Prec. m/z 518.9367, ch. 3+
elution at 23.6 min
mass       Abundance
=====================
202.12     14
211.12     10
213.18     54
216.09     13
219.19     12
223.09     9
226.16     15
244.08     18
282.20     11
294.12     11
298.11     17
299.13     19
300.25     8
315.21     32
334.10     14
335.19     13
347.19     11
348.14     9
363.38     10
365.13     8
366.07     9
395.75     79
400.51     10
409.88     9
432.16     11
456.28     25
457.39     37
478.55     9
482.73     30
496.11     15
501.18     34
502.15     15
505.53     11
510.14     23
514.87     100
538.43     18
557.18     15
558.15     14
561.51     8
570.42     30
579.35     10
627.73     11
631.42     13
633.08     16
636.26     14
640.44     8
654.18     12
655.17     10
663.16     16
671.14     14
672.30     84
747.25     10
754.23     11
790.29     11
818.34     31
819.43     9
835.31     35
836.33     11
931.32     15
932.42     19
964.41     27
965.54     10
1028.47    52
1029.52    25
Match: VLANEPLANHTTM(ox)K
Confidence in the match: 0.99
Runners-up: none in contention
Theoretical neutral mass: 1553.7872 Da
Share of listed intensity explained: 47%
Bond coverage: 10 of 13
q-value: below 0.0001
Source protein: UDP-N-acetylenolpyruvoylglucosamine reductase (murB, P18579)
Residues: 16-29
Organism: Bacillus subtilis
Residues the ladder does not order: V1-L2, M13-K14
Annotation: y2 (294.12), y4 (496.11), y5 (633.08), y6 (747.25), y7 (818.34), y7++ (409.88), y8 (931.32), y9 (1028.47), y9++ (514.87), y10++ (579.35), y11++ (636.26), y12++ (672.30), b2 (213.18), b12++ (631.42), y8-H2O++ (457.39), b5-NH3 (510.14), b8-H2O++ (395.75), y7 isotope (819.43), y9 isotope (1029.52)

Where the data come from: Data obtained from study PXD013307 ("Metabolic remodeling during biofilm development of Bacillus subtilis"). The biological source of the sample is Bacillus subtilis subsp. subtilis NCIB 3610 = ATCC 6051 = DSM 10. Sample conditions: strain: NCIB 3610; material: pellicle biofilm cells; time: 28 h. Digestion: trypsin. Acquired with HCD fragmentation. MS2 resolution: low (0.5 m/z tolerance).